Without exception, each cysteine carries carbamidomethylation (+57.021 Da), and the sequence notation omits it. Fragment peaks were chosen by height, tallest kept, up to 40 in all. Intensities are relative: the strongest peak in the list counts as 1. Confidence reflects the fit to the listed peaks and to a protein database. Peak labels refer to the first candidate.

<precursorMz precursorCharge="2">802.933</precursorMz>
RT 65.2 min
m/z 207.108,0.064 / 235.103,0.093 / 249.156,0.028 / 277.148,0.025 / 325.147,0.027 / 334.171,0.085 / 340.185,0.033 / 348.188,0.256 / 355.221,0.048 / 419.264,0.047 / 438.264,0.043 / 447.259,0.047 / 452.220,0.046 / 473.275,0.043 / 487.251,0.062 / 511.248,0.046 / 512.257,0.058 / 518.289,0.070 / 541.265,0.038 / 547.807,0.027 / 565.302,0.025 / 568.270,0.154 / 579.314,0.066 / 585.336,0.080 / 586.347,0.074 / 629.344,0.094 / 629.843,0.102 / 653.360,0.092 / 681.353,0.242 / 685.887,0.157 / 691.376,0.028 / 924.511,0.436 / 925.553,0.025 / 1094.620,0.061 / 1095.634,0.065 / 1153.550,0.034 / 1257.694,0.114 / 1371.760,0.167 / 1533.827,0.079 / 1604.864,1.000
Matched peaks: nothing assigned
Candidates, best first: no peptide assigned

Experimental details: Proteins were subjected to digestion with trypsin.